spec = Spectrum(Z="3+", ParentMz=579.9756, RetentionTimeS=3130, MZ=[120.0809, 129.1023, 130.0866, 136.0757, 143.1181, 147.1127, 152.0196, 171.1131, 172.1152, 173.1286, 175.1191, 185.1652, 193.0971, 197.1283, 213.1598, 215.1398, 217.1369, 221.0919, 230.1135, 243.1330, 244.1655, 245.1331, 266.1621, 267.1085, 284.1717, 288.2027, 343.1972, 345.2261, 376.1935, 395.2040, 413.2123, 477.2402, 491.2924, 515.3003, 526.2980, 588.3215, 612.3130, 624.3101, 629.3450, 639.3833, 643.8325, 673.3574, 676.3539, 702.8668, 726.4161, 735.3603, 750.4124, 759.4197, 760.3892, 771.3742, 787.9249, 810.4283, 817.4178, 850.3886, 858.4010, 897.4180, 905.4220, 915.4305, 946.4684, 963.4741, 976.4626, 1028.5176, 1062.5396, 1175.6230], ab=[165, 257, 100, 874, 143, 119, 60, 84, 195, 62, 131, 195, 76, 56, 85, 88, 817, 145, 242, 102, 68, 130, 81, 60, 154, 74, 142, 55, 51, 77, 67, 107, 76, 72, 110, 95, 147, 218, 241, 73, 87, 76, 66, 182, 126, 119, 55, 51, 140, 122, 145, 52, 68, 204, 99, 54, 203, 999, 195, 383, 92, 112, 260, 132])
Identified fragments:
- y1 +K, 147.1127
- y4 +RTS, 491.2924
- y6 +ED, 735.3603
- y7 +D, 850.3886
- y8 +L, 963.4741
- y9 +V, 1062.5396
- y10 +L, 1175.6230
- y10++, 588.3215
- y12++ +TQ, 702.8668
- y13++ +I, 759.4197
- y14++ +G, 787.9249
- b2 +YG, 221.0919
- y1-H2O, 129.1023
- y1-NH3, 130.0866
- y11-NH3++, 643.8325
- y13-H2O++, 750.4124
- a2, 193.0971
- internal ITQ, 343.1972
- immonium Y, 136.0757
Leading candidate: YGITQLVLDEDRTSK (confidence 90%)
Chemical formula: C75H124N20O27 | Theoretical neutral mass: 1736.8945 Da | Precursor mass error: +6.0 ppm | Share of listed intensity explained: 35% | Cleavages seen: 10 of 14 | Protein: Aspartate--tRNA ligase (aspS, A0ABY0UVU8) | Location: 43-57 | Observed mass: 1736.905 Da

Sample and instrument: The sample was prepared from Maribacter sp. MAR_2009_72. Recorded for this sample: strain: MAR_2009_72 (DSM 29384); material: cells; medium: HaHa_100V with 0.3 g/L casamino acids; treatment: galactose; dose: 2 g/L; time: harvest at OD600 0.25. enzyme=trypsin. Instrument and fragmentation method: Q Exactive HF, HCD.